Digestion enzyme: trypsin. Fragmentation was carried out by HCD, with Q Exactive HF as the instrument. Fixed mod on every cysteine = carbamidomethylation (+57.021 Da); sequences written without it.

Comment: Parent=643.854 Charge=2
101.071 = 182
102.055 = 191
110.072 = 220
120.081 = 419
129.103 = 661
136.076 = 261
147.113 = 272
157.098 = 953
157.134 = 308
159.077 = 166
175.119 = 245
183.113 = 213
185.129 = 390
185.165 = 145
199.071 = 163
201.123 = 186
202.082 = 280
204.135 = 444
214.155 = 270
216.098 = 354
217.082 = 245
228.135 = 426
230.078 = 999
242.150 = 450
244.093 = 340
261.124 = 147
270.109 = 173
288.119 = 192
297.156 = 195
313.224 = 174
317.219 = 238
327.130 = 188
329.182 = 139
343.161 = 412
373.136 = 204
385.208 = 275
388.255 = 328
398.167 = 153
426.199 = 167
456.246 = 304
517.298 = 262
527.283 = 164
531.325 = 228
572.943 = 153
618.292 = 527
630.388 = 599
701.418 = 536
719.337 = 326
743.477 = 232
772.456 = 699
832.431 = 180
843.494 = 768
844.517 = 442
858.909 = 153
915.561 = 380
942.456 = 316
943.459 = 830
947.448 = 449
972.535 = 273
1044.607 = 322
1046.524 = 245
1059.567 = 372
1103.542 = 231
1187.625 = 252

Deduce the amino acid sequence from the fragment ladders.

The precursor, m/z 643.854 with charge state 2+, has neutral mass 1285.693 Da.

Series: y; read from: C-terminus; start: water plus a proton (19.018):
y1 147.113: +128.095 = K
y2 204.135: +57.022 = G
y3 317.219: +113.084 = L/I
y4 388.255: +71.036 = A
y5 517.298: +129.043 = E
y6 630.388: +113.090 = L/I
y7 701.418: +71.030 = A
y8 772.456: +71.038 = A
y9 843.494: +71.038 = A
y10 972.535: +129.041 = E
y11 1059.567: +87.032 = S
y? 1187.625: +128.058 = a gap consistent with Q, or A + G
Last y -> MH+ (whole peptide): 99.08 = V

Here is the b series, read from the N-terminus and starting from a proton (1.007):
b? 157.098: +156.091 = a gap consistent with R, or G + V
b? 228.135: +71.037 = A

Between the cleavages of b 157.098 and y 1187.625, by the precursor mass: 57.01 = G

The peptide that matches is VGASEAAAIEAIGK, with a calculated mass of 1285.688 Da. Telling L from I takes more than these masses.

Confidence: 99%
Identified fragments: 147.113 = y1, 204.135 = y2, 317.219 = y3, 388.255 = y4, 517.298 = y5, 630.388 = y6, 701.418 = y7, 772.456 = y8, 843.494 = y9, 972.535 = y10, 1059.567 = y11, 1187.625 = y13, 157.098 = b2, 228.135 = b3, 297.156 = b4-H2O, 426.199 = b5-H2O, 129.103 = a2, 216.098 = GAS internal, 242.150 = AIG internal, 270.109 = ASE-H2O internal, 288.119 = ASE internal, 343.161 = EAAA internal, 385.208 = AAIE internal, 102.055 = imm. E